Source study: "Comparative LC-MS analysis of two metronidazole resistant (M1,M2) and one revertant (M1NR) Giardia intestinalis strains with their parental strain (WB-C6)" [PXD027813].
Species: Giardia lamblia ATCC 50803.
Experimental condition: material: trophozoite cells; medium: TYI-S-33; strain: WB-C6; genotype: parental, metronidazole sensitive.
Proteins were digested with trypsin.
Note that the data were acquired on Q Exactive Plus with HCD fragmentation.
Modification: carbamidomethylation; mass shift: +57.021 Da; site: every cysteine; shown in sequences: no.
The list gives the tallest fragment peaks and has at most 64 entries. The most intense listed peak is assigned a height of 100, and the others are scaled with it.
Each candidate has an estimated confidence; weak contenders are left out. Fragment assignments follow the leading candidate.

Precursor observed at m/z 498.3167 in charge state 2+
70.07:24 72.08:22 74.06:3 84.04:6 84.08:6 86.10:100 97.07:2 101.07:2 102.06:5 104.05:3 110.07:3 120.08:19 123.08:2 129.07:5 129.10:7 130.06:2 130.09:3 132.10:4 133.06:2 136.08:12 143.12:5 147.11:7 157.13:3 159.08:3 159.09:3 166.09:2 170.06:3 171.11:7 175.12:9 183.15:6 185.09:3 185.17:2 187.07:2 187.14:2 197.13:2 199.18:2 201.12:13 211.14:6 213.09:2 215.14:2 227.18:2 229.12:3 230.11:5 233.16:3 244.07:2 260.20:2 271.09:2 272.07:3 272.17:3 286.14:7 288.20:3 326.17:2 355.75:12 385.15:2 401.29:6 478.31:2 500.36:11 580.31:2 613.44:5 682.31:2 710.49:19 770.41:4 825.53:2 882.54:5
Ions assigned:
m/z 70.07: imm. P
m/z 72.08: imm. V
m/z 86.10: imm. L/I
m/z 143.12: a2
m/z 171.11: b2
m/z 175.12: y1
m/z 183.15: internal PL-28
m/z 185.09: internal DP-28
m/z 199.18: internal LL-28
m/z 211.14: internal PL
m/z 213.09: internal DP
m/z 227.18: internal LL
m/z 286.14: b3
m/z 288.20: y2
m/z 326.17: internal DPL
m/z 355.75: y6^2
m/z 401.29: y3
m/z 500.36: y4
m/z 613.44: y5
m/z 710.49: y6
m/z 825.53: y7
m/z 882.54: y8
Candidates: {"LGDPLVLLR": "very high"}
Modified residues: none | Monoisotopic mass: 994.6175 Da | Precursor mass error: +1.3 ppm | Bonds covered: 8 of 8 | Source protein: Intraflagellar transport protein 122 (GL50803_0016547, A8BJ15) | Protein positions: 1183-1191 | Protein's organism: Giardia intestinalis | Neutral mass: 994.619 Da | Order not fixed by the main ion series: none